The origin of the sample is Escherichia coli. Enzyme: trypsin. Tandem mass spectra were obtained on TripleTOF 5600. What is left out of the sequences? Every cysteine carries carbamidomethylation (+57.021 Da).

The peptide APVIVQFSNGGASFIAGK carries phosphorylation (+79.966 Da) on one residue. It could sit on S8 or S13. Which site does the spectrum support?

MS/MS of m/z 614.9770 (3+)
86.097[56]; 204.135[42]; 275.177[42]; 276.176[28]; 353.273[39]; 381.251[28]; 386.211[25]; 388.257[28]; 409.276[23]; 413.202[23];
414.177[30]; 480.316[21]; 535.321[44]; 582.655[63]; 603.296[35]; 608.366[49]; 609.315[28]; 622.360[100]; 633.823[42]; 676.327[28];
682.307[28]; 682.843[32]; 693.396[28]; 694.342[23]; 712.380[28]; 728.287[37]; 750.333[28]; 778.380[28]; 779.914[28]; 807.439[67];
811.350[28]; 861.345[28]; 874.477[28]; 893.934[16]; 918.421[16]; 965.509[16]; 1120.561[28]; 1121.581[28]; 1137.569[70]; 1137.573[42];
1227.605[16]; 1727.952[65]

A modification at S8 accounts for y6 at 622.360, y7 at 693.396 and y9 at 807.439, whereas one at S13 does not. Result: site S8, APVIVQFS[+79.9663]NGGASFIAGK.

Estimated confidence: 0.99
Labelled peaks: 204.135 is y2 | 275.177 is y3 | 388.257 is y4 | 535.321 is y5 | 622.360 is y6 | 693.396 is y7 | 807.439 is y9 | 682.307 is y13^2 | 381.251 is b4 | 480.316 is b5 | 1137.569 is y12-H3PO4 | 682.843 is y14-H3PO4^2 | 86.097 is Imm-L/I